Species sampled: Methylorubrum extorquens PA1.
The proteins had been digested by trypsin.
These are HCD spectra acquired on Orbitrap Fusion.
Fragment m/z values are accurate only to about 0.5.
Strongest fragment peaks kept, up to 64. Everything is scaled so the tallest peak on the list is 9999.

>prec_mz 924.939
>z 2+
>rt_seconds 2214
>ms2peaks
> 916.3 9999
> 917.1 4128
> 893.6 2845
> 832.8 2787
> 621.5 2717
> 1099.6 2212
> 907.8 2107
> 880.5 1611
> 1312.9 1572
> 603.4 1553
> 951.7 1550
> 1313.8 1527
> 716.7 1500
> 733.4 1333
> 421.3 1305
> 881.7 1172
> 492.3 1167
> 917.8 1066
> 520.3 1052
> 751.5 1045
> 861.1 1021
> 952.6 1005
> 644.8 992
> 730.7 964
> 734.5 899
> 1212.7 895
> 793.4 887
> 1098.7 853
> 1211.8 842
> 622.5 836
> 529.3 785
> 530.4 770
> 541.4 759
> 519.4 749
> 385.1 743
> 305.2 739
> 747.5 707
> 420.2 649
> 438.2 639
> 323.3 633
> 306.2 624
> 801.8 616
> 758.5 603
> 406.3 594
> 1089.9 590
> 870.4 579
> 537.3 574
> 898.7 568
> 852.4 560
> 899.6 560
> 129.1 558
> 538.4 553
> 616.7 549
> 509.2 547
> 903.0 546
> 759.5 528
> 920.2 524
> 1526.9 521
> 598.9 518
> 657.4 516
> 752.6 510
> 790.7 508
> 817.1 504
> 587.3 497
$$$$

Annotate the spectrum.
- 406.3: y4
- 621.5: y6
- 793.4: y8
- 1098.7: y11
- 1211.8: y12
- 1312.9: y13
- 832.8: y16++
- 861.1: y17++
- 323.3: b3
- 438.2: b4
- 537.3: b5
- 751.5: b7
- 898.7: b8
- 603.4: y6-H2O
- 420.2: b4-H2O
- 421.3: b4-NH3
- 519.4: b5-H2O
- 520.3: b5-NH3
- 733.4: b7-H2O
- 509.2: a5
- 880.5: y9 or b8-H2O
- 951.7: y10 or b9-H2O
- 916.3: precursor-H2O++
- 622.5: y6 13C
- 752.6: b7 13C
- 1313.8: y13 13C

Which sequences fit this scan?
{"QGHDVTLFASGDSQTSAK": 0.99}

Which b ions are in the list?
b3, b4, b5, b7 and b8.

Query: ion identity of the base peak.
That's precursor-H2O++ at m/z 916.3, in other words the whole peptide after loss of water.

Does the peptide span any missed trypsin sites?
No missed sites.

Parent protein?
Putative glycosyl transferase (TK0001_4369, A0A1P8QW98), residues 35 to 52; number of other genes with the same peptide: 1.